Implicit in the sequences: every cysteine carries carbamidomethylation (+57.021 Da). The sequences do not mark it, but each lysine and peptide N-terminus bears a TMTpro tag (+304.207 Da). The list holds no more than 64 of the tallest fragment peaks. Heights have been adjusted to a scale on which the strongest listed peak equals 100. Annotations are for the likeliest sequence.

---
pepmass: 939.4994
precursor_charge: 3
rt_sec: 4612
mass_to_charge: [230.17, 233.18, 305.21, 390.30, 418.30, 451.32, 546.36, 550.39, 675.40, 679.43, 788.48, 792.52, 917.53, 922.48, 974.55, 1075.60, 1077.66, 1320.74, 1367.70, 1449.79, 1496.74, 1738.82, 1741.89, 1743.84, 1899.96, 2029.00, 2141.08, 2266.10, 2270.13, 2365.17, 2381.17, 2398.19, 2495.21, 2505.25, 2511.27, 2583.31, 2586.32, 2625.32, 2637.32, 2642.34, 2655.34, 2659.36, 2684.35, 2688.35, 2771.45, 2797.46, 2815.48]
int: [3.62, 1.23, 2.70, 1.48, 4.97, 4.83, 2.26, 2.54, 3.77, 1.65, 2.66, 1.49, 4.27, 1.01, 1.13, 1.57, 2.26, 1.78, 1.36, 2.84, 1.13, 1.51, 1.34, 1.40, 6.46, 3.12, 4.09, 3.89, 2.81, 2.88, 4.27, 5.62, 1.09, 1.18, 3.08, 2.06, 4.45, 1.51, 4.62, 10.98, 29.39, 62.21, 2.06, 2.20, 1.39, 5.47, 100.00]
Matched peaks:
y1 +K 451.32
y2 +V 550.39
y3 +E 679.43
y4 +L 792.52
y6 +RE 1077.66
y8 +NE 1320.74
y9 +E 1449.79
y11 +YE 1741.89
y13 +GT 1899.96
y14 +E 2029.00
b1 +L 418.30
b2 +Q 546.36
b3 +E 675.40
b4 +L 788.48
b5 +E 917.53
b6 +G 974.55
b7 +T 1075.60
b9 +YE 1367.70
b10 +E 1496.74
y17-18 2381.17
a1 390.30
intact tag 305.21
Suggested sequence: LQELEGTYEENERELEVK, firm
Modifications: only the fixed ones
Formula: C110[13C]14H200N26[15N]4O43
Calculated monoisotopic mass: 2815.4737 Da
Bonds covered: 14 of 17
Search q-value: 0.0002
Species: Rattus norvegicus
Observed mass: 2815.476 Da

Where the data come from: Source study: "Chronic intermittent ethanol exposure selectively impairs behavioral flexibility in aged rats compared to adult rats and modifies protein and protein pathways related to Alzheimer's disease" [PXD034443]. Taxonomy: Rattus norvegicus. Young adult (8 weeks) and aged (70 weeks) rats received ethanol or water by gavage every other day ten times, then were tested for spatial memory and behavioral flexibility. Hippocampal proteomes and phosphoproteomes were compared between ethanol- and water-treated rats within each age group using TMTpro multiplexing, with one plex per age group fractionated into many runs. The sample: material: hippocampus; time: young adult (8 weeks old at start); tmt mix: ethanol gavage and water gavage rats; fraction: 12. Cleavage enzyme: trypsin. These spectra were measured on Q Exactive HF.